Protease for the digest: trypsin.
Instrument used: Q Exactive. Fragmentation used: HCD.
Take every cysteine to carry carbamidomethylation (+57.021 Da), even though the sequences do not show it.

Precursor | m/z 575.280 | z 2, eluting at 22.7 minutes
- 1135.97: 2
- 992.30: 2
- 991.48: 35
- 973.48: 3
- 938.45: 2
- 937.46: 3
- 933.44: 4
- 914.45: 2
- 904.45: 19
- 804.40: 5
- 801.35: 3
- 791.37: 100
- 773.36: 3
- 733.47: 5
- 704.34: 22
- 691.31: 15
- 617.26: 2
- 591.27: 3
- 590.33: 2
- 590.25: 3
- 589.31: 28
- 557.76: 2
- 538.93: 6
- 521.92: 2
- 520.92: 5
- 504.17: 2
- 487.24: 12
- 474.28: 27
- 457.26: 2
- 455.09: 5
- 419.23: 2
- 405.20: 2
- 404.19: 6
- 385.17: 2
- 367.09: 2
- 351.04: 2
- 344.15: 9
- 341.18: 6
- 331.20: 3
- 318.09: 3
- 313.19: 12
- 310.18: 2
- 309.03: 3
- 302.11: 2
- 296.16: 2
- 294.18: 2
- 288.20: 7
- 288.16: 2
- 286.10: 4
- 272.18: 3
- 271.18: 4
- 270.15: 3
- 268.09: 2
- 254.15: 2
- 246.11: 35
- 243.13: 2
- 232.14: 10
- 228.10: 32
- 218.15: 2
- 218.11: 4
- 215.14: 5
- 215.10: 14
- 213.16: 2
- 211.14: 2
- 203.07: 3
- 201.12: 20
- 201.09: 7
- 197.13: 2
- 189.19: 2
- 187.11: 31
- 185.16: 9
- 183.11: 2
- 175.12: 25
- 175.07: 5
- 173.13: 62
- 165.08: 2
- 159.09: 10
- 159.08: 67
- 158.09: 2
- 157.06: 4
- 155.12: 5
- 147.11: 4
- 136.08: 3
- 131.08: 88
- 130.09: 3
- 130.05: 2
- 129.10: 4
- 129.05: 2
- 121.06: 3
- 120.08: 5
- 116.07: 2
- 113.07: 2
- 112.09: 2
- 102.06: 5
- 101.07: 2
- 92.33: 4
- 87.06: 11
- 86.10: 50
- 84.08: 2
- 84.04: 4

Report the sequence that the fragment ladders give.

The neutral mass calculated from the precursor m/z 575.280 and charge 2+ is 1148.545 Da.

y ladder from the C-terminus, baseline water + proton = 19.018:
y1 175.12: +156.10 = R
y2 288.20: +113.08 = L/I
y3 474.28: +186.08 = W
y4 589.31: +115.03 = D
y5 704.34: +115.03 = D
y6 791.37: +87.03 = S
y7 904.45: +113.08 = L/I
y8 991.48: +87.03 = S
Step from the final y ion to the whole peptide (MH+): 158.07 = possibly A + S, or G + T (order not shown)

b fragments, read from the N-terminus, starting with one proton (1.007):
b2 159.08: +158.07 = possibly A + S, or G + T (order not shown)
b3 246.11: +87.03 = S

Putting the steps together: <158.07>SLSDDWLR. This is not a full sequence. Each L may be isoleucine.

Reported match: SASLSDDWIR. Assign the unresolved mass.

158.07 Da is SA, whose residues add up to 158.069.
The whole peptide comes to 1148.546 Da, against 1148.545 measured.

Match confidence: very high
Marked peaks: [(86.10, "immonium L/I"), (112.09, "immonium R-NH3"), (131.08, "a2"), (158.09, "y1-NH3"), (159.08, "b2"), (159.09, "immonium W"), (173.13, "internal SL-CO"), (175.07, "internal SD-CO"), (175.12, "y1"), (183.11, "internal SL-H2O"), (201.12, "internal SL"), (203.07, "internal SD"), (218.11, "a3"), (228.10, "b3-H2O"), (246.11, "b3"), (270.15, "internal SLS-H2O"), (271.18, "y2-NH3"), (288.16, "internal SLS"), (288.20, "y2"), (302.11, "internal DW"), (318.09, "internal SDD"), (341.18, "b4-H2O"), (457.26, "y3-NH3"), (474.28, "y3"), (487.24, "y8-H2O++"), (504.17, "internal SDDW"), (589.31, "y4"), (704.34, "y5"), (773.36, "y6-H2O"), (791.37, "y6"), (904.45, "y7"), (973.48, "y8-H2O"), (991.48, "y8")]
Probable second peptide in the scan: DVEITWGDGR/2 at m/z 574.27, with b2 215.10, y2 232.14, b3 344.15, y4 404.19, y6 691.31, y7 804.40, y8 933.44